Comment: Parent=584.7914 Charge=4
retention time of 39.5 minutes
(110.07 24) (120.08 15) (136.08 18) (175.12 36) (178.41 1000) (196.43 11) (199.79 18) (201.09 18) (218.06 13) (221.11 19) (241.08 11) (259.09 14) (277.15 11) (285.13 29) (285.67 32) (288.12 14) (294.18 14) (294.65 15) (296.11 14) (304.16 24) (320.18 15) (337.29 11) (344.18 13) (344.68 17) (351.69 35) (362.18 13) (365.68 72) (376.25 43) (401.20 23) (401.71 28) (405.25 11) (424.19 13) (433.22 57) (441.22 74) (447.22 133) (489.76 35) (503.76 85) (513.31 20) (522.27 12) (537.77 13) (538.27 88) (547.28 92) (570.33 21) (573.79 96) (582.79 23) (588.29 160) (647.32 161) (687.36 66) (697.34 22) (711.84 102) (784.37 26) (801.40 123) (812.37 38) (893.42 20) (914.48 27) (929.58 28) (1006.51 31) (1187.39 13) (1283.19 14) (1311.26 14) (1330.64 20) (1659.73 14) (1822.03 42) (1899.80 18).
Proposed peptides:
#1 [+304.2071]-AHGC[+57.0215]YLSAEELNVFHER (99%)
Intensity explained: 55%; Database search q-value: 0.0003; Source protein: Guanine deaminase (GDA, Q9Y2T3); Position in protein: 278-294; Organism: Homo sapiens; Precursor neutral mass: 2335.136 Da; Cleavage: one end was not made by the enzyme; Order taken from the database: none
Fragment matches: y_1 at 175.12; y_2 at 304.16; y_3 at 441.22; y_3(2+) at 221.11; y_4 at 588.29; y_4(2+) at 294.65; y_5 at 687.36; y_5(2+) at 344.18; y_6 at 801.40; y_6(2+) at 401.20; y_7 at 914.48; y_8(2+) at 522.27; y_11 at 1330.64; b_1 at 376.25; b_2 at 513.31; b_3 at 570.33; b_3(2+) at 285.67; b_4(2+) at 365.68; b_5 at 893.42; b_5(2+) at 447.22; b_6 at 1006.51; b_6(2+) at 503.76; b_7(2+) at 547.28; b_8(2+) at 582.79; b_9(2+) at 647.32; b_10(2+) at 711.84; y_3-NH3 at 424.19; y_6-NH3 at 784.37; b_7-H2O(2+) at 538.27; b_8-H2O(2+) at 573.79; int AE at 201.09; int GC[+57.0215] at 218.06; int EE-H2O at 241.08; int EE at 259.09; int YL at 277.15; int FH at 285.13; int SAE at 288.12; imm. H at 110.07; imm. F at 120.08; imm. Y at 136.08

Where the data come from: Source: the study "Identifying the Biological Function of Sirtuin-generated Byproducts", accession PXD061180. The sample was prepared from Homo sapiens. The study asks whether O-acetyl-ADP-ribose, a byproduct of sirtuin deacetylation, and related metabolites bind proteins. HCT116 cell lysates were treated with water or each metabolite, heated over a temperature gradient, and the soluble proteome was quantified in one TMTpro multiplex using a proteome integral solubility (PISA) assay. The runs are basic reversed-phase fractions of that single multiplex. Conditions of this sample: strain: HCT116; material: cell lysate; extract: soluble fraction after 48-58 °C heat gradient; multiplexed treatments: water control, O-acetyl-ADP-ribose, ADP-ribose, nicotinamide, NAD, AMP (1 mM each). Digest: trypsin. Measured on Orbitrap Fusion Lumos (HCD).